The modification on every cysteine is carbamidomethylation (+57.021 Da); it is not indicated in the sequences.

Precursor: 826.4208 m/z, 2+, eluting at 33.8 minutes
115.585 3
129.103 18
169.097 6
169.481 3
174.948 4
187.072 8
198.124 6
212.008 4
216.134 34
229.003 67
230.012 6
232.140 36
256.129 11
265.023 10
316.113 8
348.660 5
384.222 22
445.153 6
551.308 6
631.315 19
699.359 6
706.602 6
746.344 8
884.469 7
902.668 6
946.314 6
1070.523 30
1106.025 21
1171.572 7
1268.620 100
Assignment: PASKPTPVQDVQGDGR (confidence 99%)
Mods: none; Chemical formula: C69H114N22O25; Calculated monoisotopic mass: 1650.8325 Da; Mass error: -3.3 ppm; Bonds covered: 8 of 15; Source protein: Platelet-activating factor acetylhydrolase IB subunit alpha1 (PAFAH1B3, Q15102); Protein's organism: Homo sapiens; Order not shown by the fragments: P1-A2, P7-Q9, V11-D14, G15-R16
Annotation: b2+ at 169.097, SK-H2O internal at 198.124, SK internal at 216.134, y2+ at 232.140, b3+ at 256.129, b4+ at 384.222, y6+ at 631.315, y7+ at 746.344, y10+ at 1070.523, y11+ at 1171.572, y12+ at 1268.620

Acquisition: Biological source: Homo sapiens. Tandem mass spectra were obtained by HCD.